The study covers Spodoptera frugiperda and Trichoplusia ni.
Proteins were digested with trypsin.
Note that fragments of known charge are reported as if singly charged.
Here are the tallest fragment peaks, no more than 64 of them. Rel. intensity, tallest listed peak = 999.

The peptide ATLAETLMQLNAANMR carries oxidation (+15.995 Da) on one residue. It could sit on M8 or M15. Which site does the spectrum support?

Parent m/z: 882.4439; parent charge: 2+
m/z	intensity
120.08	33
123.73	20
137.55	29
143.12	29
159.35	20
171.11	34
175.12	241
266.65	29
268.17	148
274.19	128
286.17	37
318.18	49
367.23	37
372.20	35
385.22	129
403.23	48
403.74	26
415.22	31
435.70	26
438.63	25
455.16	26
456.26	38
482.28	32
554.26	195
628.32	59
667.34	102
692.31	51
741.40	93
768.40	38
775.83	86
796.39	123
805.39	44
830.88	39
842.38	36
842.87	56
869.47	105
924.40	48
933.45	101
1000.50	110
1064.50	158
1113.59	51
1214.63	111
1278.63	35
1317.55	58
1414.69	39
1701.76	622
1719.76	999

Modification site M15, peptide ATLAETLMQLNAANM(ox)R. There is a fit between y6+ at 692.31, y7+ at 805.39 and y8+ at 933.45 and M15, and none between y6+ at 692.31, y7+ at 805.39 and y8+ at 933.45 and M8.

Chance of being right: 0.98
Annotation: 175.12 [y1+] | 268.17 [b3-H2O+] | 286.17 [b3+] | 415.22 [internal TLAE] | 628.32 [y6-CH4SO+] | 692.31 [y6+] | 741.40 [y7-CH4SO+] | 796.39 [y14++] | 805.39 [y7+] | 933.45 [y8+] | 1000.50 [y9-CH4SO+] | 1064.50 [y9+] | 1214.63 [y11-CH4SO+] | 1278.63 [y11+]